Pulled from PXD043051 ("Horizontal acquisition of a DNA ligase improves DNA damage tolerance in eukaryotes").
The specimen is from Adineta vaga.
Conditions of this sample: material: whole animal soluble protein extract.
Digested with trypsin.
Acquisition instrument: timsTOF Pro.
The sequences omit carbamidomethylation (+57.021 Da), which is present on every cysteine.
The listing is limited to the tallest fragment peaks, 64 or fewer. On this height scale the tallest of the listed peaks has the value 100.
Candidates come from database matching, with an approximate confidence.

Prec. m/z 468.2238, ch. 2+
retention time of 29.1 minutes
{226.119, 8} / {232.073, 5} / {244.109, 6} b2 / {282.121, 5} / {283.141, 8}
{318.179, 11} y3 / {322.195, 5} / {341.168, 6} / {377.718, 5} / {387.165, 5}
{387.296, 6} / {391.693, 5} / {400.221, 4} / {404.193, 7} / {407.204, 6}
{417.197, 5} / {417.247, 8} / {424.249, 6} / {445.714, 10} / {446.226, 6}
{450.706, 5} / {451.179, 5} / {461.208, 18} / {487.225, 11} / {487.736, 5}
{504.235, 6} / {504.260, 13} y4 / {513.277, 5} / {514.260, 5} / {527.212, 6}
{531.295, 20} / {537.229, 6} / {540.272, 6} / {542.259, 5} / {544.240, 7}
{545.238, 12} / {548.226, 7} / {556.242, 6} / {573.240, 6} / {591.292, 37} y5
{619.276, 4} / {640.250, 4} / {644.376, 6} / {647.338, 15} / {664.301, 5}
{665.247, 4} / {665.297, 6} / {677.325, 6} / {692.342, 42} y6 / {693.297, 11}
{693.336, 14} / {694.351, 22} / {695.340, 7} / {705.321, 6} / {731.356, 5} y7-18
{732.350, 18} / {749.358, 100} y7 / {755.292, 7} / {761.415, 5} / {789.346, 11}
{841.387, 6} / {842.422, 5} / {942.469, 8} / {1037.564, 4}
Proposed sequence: WGTSWGNK
How sure: almost certain
Runners-up: none in contention
Modifications: none; Chemical formula: C43H58N12O12; Explained intensity: 33%; Bond coverage: 5 of 7; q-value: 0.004; Specificity: one end was not made by the enzyme; Stretches of unproven order: G6-K8